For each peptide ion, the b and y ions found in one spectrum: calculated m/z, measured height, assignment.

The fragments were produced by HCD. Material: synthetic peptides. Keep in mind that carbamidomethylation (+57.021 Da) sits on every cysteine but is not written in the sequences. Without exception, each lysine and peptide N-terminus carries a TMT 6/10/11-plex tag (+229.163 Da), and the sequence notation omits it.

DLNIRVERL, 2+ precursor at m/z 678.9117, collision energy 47
132.102	6	y1
288.203	23	y2
336.711	2	y5^2+
345.197	89	b1
417.246	3	y3
421.258	20	b5^2+
450.275	32	y7^2+
458.281	36	b2
470.793	3	b6^2+
506.817	12	y8^2+
516.314	12	y4
535.314	8	b7^2+
572.324	100	b3
613.364	8	b8^2+
685.408	22	b4
841.509	5	b5
899.542	5	y7
1012.626	5	y8

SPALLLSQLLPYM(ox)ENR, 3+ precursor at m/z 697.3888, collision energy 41
175.119	8	y1
289.162	12	y2
317.202	12	b1
413.182	5	y6^2+
418.204	3	y3
485.292	27	b3
565.240	3	y4
598.376	100	b4
711.460	91	b5
728.303	5	y5
824.544	16	b6
825.356	21	y6
911.576	6	b7
938.440	5	y7
1039.635	5	b8
1051.524	3	y8
1152.719	1	b9

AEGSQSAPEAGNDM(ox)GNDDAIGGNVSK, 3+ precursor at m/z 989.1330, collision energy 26
301.207	2	b1
376.276	11	y1
430.250	4	b2
452.277	4	y7^2+
463.308	35	y2
562.376	9	y3
574.303	4	b4
676.419	6	y4
702.362	10	b5
733.441	14	y5
761.872	3	y13^2+
789.394	15	b6
790.462	99	y6
860.431	100	b7
876.407	2	y15^2+
903.546	20	y7
904.918	4	y16^2+
940.436	8	y17^2+
957.484	5	b8
974.583	9	y8
1053.484	26	y19^2+
1086.526	19	b9
1157.564	16	b10
1204.637	3	y10
1214.585	3	b11
1328.628	4	b12
1375.702	4	y12
1443.655	2	b13

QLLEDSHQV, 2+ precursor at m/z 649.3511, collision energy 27
246.145	12	y2
358.229	3	b1
383.204	6	y3
470.236	17	y4
471.313	3	b2
526.782	30	b7^2+
584.397	3	b3
585.263	2	y5
590.812	100	b8^2+
713.440	5	b4
714.305	1	y6
828.466	25	b5
915.498	16	b6
1052.557	14	b7

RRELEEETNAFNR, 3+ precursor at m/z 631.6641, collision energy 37
175.119	94	y1
271.690	53	b2^2+
289.162	13	y2
336.211	10	b3^2+
386.271	8	b1
392.753	7	b4^2+
436.230	15	y3
457.274	40	b5^2+
507.267	25	y4
521.796	35	b6^2+
542.372	3	b2
586.317	33	b7^2+
621.310	31	y5
636.841	17	b8^2+
693.862	100	b9^2+
722.358	54	y6
729.381	63	b10^2+
754.360	20	y12^2+
802.915	31	b11^2+
851.401	72	y7
859.937	86	b12^2+
980.443	39	y8
1109.486	11	y9
1222.570	18	y10
1351.612	10	y11

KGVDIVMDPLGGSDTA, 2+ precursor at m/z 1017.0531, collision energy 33
191.103	4	y2
507.205	5	y6
587.428	5	b1
620.289	1	y7
644.450	1	b2
658.886	100	b8^2+
707.412	11	b9^2+
717.341	18	y8
743.518	3	b3
763.954	9	b10^2+
792.465	6	b11^2+
820.976	4	b12^2+
832.368	2	y9
858.545	15	b4
864.492	3	b13^2+
922.005	8	b14^2+
971.629	7	b5
1070.697	9	b6
1201.738	7	b7
1316.765	23	b8
1526.902	2	b10

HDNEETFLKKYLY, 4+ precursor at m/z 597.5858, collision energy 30
241.632	7	b2^2+
298.653	46	b3^2+
363.174	59	b4^2+
367.229	10	b1
427.696	43	b5^2+
478.220	13	b6^2+
482.256	16	b2
586.876	28	y5^2+
596.299	15	b3
598.015	69	y10^3+
643.418	33	y6^2+
644.038	16	b10^3+
698.393	9	b11^3+
716.952	65	y7^2+
725.342	19	b4
767.476	100	y8^2+
815.486	9	y4
831.997	39	y9^2+
854.384	9	b5
896.518	15	y10^2+

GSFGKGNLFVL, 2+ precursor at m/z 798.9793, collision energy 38
231.170	6	y2
287.192	8	b1
374.224	9	b2
468.289	8	b5^2+
496.800	5	b6^2+
521.292	6	b3
553.822	73	b7^2+
578.314	3	b4
610.364	81	b8^2+
683.898	100	b9^2+
733.432	30	b10^2+
935.571	1	b5
1076.667	2	y8
1106.636	3	b7
1219.720	1	b8
1310.767	4	y10

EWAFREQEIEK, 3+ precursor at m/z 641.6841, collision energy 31
309.705	4	y3^2+
359.213	54	b1
376.276	57	y1
438.255	1	y5^2+
460.253	33	b5^2+
502.777	3	y6^2+
505.318	81	y2
524.774	23	b6^2+
545.292	16	b2
588.804	22	b7^2+
616.329	52	b3
618.402	74	y3
653.325	59	b8^2+
654.361	15	y8^2+
689.880	24	y9^2+
709.867	13	b9^2+
747.445	35	y4
763.398	32	b4
774.388	41	b10^2+
782.920	100	y10^2+
919.499	2	b5
1004.546	27	y6
1305.642	5	b8
1418.727	2	b9